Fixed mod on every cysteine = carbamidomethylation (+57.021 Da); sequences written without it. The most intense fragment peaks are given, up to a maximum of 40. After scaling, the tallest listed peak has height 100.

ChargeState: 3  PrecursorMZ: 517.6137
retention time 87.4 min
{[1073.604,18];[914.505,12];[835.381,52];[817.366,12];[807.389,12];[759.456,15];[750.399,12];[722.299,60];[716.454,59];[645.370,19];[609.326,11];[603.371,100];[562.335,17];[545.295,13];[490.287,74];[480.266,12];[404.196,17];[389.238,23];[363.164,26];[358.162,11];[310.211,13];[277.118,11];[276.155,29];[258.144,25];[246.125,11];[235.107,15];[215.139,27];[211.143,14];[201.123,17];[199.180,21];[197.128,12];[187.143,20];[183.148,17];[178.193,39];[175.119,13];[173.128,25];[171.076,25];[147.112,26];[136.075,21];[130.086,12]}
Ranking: {"FDSKDEILLTLEK": "confident"}
Mass error: -3.0 ppm
Bonds covered: 8 of 12
Protein: Mitochondrial-processing peptidase subunit alpha (PMPCA, Q10713)
Order taken from the database: F1-K4, D5-E6
Explained peaks: 147.11 -> y1; 276.16 -> y2; 389.24 -> y3; 490.29 -> y4; 603.37 -> y5; 716.45 -> y6; 1073.60 -> y9; 722.30 -> b6; 835.38 -> b7; 130.09 -> y1-17; 258.14 -> y2-18; 817.37 -> b7-18; 235.11 -> a2; 807.39 -> a7; 187.14 -> LT-28 internal; 197.13 -> LT-18 internal; 215.14 -> LT internal; 358.16 -> DEI internal

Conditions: This one is from Homo sapiens. The digestion used trypsin. Mass spectrometer: Orbitrap Fusion Lumos.